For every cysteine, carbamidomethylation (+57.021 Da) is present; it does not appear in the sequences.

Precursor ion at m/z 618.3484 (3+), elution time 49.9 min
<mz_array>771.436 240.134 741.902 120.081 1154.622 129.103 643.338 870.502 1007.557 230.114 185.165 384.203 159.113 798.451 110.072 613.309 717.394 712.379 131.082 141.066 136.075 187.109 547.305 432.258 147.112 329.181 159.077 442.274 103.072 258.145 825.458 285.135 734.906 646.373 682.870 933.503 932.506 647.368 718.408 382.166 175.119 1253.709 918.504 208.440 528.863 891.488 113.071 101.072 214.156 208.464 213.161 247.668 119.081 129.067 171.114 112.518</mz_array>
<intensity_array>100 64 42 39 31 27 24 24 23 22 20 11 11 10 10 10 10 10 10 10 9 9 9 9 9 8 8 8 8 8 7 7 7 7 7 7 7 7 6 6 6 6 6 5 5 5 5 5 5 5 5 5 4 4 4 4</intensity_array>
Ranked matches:
#1 ASVITQVFHVPLEERK (secure, 99%)
Modified residues: none
Calculated monoisotopic mass: 1852.0207 Da
Precursor error: +1.4 ppm
Matched intensity: 73%
Backbone bonds with an ion: 11 of 15
Source protein: Vigilin (HDLBP, Q00341)
Protein's organism: Homo sapiens
Observed mass: 1852.023 Da
Residues the ladder does not order: T5-Q6, P11-E13, E14-R15
Fragment annotation: 101.072 is immonium Q | 110.072 is immonium H | 120.081 is immonium F | 129.103 is y1-H2O+ | 131.082 is a2+ | 141.066 is b2-H2O+ | 147.112 is y1+ | 159.077 is b2+ | 159.113 is internal SV-CO | 185.165 is internal VI-CO | 187.109 is internal SV | 213.161 is internal VI | 230.114 is internal TQ | 240.134 is b3-H2O+ | 258.145 is b3+ | 285.135 is internal FH | 329.181 is y5-NH3++ | 384.203 is internal VFH | 432.258 is y3+ | 682.870 is y11-NH3++ | 741.902 is y12++ | 771.436 is y6+ | 798.451 is y13++ | 870.502 is y7+ | 891.488 is y15++ | 1007.557 is y8+ | 1154.622 is y9+ | 1253.709 is y10+

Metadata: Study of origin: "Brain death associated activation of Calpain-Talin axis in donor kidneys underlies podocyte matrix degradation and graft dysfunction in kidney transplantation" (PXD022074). Species sampled: Homo sapiens. Recorded for this sample: run type: fraction series; material: kidney cortex biopsy, pooled; fraction: gel slice 06. Protease for the digest: trypsin. MS instrument: Q Exactive HF.